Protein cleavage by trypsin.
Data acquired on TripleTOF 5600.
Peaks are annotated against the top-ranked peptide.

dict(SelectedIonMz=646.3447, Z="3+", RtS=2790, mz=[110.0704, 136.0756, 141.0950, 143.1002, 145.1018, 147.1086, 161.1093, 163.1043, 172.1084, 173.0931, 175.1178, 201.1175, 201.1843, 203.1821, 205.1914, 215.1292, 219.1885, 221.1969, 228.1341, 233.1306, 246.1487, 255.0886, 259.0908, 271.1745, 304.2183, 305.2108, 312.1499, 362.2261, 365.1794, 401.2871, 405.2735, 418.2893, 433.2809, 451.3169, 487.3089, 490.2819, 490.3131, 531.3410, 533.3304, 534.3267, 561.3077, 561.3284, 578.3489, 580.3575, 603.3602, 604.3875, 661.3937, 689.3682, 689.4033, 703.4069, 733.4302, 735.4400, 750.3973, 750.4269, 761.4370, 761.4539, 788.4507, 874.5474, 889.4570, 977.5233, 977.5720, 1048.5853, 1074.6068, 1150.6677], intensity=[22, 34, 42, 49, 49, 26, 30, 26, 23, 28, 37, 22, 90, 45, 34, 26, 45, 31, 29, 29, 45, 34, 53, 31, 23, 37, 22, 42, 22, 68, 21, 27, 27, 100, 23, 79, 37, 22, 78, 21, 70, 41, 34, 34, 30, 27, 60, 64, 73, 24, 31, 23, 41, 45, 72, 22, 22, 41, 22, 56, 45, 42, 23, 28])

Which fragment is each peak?
y(1) +R at 175.1178, y(3) +IL at 401.2871, y(5) +SD at 603.3602, y(6) +F at 750.4269, y(9) +GGI at 977.5233, y(10) +A at 1048.5853, b(1) +(itraq8)-G at 362.2261, b(2) +A at 433.2809, b(3) +G at 490.2819, b(4) +A at 561.3284, b(5) +Q at 689.4033, b(6) +V at 788.4507, b(10) at 1074.6068, y(2)-17 at 271.1745, a(2) at 405.2735, a(4) at 533.3304, a(5) at 661.3937, GGI internal at 228.1341, cleaved tag at 305.2108, a(4)+i at 534.3267

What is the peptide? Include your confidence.
(itraq8)-GAGAQVTAGGIFSDILR
Certainty: very strong, 99%

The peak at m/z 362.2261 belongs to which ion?
Ion: b(1). m/z: 362.2261. Corresponds to the first residue (G), charge 1+.

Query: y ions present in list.
y1, y3, y5, y6, y9 and y10.